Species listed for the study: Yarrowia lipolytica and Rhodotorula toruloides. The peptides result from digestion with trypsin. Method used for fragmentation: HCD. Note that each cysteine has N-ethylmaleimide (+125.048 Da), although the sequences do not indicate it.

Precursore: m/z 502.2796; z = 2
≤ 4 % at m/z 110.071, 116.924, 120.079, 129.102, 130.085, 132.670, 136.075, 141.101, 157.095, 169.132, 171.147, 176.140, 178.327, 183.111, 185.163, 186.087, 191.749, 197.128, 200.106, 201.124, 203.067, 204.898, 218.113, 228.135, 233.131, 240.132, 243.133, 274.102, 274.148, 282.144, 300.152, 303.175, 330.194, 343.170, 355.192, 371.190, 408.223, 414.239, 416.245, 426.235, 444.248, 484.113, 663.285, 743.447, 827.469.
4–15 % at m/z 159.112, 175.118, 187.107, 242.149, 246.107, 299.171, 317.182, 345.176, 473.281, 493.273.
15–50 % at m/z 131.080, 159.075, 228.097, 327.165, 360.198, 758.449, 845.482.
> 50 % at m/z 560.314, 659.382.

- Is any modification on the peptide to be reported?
  Modifications to report: none.

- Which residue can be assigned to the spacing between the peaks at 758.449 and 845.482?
  A gap of 87.033 fits serine (S), residue mass 87.032.

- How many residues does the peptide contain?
  10 residues.

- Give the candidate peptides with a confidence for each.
    SASVVSLGQR, very high

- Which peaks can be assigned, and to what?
  659.38 is y6, 560.31 is y5, 845.48 is y8, 228.10 is b3-H2O, 327.17 is b4-H2O, 131.08 is a2, 360.20 is y3, 159.08 is b2, 758.45 is y7, 246.11 is b3, 159.11 is SV-CO internal, 473.28 is y4, 187.11 is SV internal, 345.18 is b4, 299.17 is LGQ internal, 175.12 is y1, 317.18 is a4, 493.27 is prec-H2O(2+), 330.19 is y6(2+), 186.09 is GQ internal, 426.24 is b5-H2O, 414.24 is y8-H2O(2+), 303.18 is y2, 444.25 is b5, 343.17 is y3-NH3, 827.47 is y8-H2O, 201.12 is SL internal, 218.11 is a3, 183.11 is SL-H2O internal

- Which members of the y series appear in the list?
  y1, y2, y3, y4, y5, y6, y7 and y8.

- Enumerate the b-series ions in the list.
  b2, b3, b4 and b5.

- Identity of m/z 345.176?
  m/z 345.176, ion b4, the first 4 residues (SASV), charge 1+.

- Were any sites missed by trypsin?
  None were missed.